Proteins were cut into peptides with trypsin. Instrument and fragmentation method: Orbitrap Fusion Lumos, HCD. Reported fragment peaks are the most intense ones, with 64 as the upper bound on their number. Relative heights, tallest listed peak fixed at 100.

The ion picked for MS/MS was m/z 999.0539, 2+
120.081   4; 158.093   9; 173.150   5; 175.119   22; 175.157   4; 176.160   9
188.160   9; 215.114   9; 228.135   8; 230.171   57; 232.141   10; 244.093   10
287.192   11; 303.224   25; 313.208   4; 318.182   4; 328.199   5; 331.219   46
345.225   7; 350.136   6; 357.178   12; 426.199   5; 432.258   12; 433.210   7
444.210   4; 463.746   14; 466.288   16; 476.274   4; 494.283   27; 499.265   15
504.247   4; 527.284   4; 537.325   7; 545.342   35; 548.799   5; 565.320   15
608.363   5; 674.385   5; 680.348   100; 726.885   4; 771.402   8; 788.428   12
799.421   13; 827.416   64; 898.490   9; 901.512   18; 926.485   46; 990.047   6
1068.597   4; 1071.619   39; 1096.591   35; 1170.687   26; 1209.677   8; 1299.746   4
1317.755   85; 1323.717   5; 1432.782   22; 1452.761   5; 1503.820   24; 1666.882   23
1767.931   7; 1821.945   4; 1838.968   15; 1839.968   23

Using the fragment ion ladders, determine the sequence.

The precursor, m/z 999.0539 with charge state 2+, has neutral mass 1996.093 Da.

Starting from water plus a proton (19.018), the y series reads from the C-terminus:
y1 175.119: +156.101 = R
y2 232.141: +57.022 = G
y3 345.225: +113.084 = L/I
y4 432.258: +87.033 = S
y5 545.342: +113.084 = L/I
y6 674.385: +129.043 = E
y7 788.428: +114.043 = N
y8 901.512: +113.084 = L/I
y10 1071.619: +170.107 = possibly A + V, or G + L/I (order not shown)
y11 1170.687: +99.068 = V
y12 1317.755: +147.068 = F
y13 1432.782: +115.027 = D
y14 1503.820: +71.038 = A
y15 1666.882: +163.062 = Y
Between the last y ion and the whole peptide (MH+): 330.22 = T with the terminal +229.16

Starting from a proton (1.007), the b series reads from the N-terminus:
b1 331.219: +330.212 = T with the terminal +229.16
b2 494.283: +163.064 = Y
b3 565.320: +71.037 = A
b4 680.348: +115.028 = D
b5 827.416: +147.068 = F
b6 926.485: +99.069 = V
b8 1096.591: +170.106 = possibly A + V, or G + L/I (order not shown)
b9 1209.677: +113.086 = L/I
b10 1323.717: +114.040 = N
b11 1452.761: +129.044 = E

Partial sequence: (+229.16)-TYADFV[gap 170.106]LNELSLGR. Each L may be isoleucine.

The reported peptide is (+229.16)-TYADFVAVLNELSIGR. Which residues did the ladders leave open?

Gap 170.106 -> AV (170.106)
Calculated mass 1996.083 Da; observed 1996.093 Da.

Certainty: near certain, 99%
Assigned peaks:
- F immonium, 120.081
- y1-NH3, 158.093
- y1, 175.119
- y2-NH3, 215.114
- internal LN, 228.135
- whole tag, 230.171
- y2, 232.141
- internal NE, 244.093
- a1, 303.224
- internal FVA, 318.182
- y3-NH3, 328.199
- b1, 331.219
- y3, 345.225
- internal YAD, 350.136
- internal LNE, 357.178
- y4, 432.258
- internal ADFV, 433.210
- internal NELS, 444.210
- a2, 466.288
- b2-H2O, 476.274
- b2, 494.283
- a3, 537.325
- y5, 545.342
- b3, 565.320
- y6, 674.385
- b4, 680.348
- y7-NH3, 771.402
- y7, 788.428
- a5, 799.421
- b5, 827.416
- a6, 898.490
- y8, 901.512
- b6, 926.485
- precursor-H2O²⁺, 990.047
- a8, 1068.597
- y10, 1071.619
- b8, 1096.591
- y11, 1170.687
- b9, 1209.677
- y12-H2O, 1299.746
- y12, 1317.755
- b10, 1323.717
- y13, 1432.782
- b11, 1452.761
- y14, 1503.820
- y15, 1666.882